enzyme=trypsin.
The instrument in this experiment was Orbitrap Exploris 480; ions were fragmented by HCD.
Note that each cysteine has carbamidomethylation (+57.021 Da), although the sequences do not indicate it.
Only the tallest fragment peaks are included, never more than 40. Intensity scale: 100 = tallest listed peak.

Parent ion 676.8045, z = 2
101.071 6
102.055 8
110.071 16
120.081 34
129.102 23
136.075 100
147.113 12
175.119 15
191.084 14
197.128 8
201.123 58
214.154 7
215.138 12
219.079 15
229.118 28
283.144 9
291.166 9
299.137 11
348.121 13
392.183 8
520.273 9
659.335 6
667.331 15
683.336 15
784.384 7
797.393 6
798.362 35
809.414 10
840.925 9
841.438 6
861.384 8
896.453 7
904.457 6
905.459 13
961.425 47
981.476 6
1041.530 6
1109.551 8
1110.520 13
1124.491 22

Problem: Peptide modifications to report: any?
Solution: No.

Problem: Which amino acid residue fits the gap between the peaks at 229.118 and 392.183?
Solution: That is a gap of 163.065, so it matches tyrosine (Y) (residue mass 163.063).

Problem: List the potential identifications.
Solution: DLYYDYTQSGK (near certain, 99%)

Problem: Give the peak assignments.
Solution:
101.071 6 imm. Q
102.055 8 unknown
110.071 16 unknown
120.081 34 unknown
129.102 23 y1-H2O+
136.075 100 imm. Y
147.113 12 y1+
175.119 15 unknown
191.084 14 unknown
197.128 8 unknown
201.123 58 a2+
214.154 7 unknown
215.138 12 unknown
219.079 15 unknown
229.118 28 b2+
283.144 9 unknown
291.166 9 y3+
299.137 11 unknown
348.121 13 unknown
392.183 8 b3+
520.273 9 y5+
659.335 6 unknown
667.331 15 unknown
683.336 15 y6+
784.384 7 unknown
797.393 6 unknown
798.362 35 y7+
809.414 10 unknown
840.925 9 unknown
841.438 6 unknown
861.384 8 unknown
896.453 7 unknown
904.457 6 unknown
905.459 13 unknown
961.425 47 y8+
981.476 6 unknown
1041.530 6 unknown
1109.551 8 unknown
1110.520 13 unknown
1124.491 22 y9+

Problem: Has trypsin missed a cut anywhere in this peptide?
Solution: No, none.

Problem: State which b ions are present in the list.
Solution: b2 and b3.